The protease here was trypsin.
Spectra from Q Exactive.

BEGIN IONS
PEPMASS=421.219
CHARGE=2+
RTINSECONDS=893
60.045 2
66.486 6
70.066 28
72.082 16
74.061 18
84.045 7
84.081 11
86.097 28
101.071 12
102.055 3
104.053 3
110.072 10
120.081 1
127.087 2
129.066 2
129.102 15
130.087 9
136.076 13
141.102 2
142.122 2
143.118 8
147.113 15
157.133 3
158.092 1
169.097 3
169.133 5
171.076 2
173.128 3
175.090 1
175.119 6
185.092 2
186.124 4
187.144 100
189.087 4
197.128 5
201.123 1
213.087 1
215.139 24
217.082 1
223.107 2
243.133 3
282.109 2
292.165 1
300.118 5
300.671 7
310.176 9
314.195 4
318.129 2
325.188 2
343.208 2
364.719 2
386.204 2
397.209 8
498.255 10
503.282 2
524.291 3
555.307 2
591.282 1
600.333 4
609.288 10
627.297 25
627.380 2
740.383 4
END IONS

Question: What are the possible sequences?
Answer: TLETSYK
ID confidence: almost certain, 99%

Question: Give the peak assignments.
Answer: y(1) at 147.11, y(2) at 310.18, y(3) at 397.21, y(4) at 498.26, y(5) at 627.30, y(6) at 740.38, b(2) at 215.14, y(1)-H2O at 129.10, y(1)-NH3 at 130.09, y(2)-H2O at 292.17, y(5)-H2O at 609.29, b(2)-H2O at 197.13, a(1) at 74.06, a(2) at 187.14, internal-TS-H2O at 171.08, internal-TS at 189.09, internal-LE at 243.13, internal-ETS-H2O at 300.12, internal-ETS at 318.13, immonium S at 60.05, immonium E-H2O at 84.05, immonium K-NH3 at 84.08, immonium L/I at 86.10, immonium E at 102.06, immonium Y at 136.08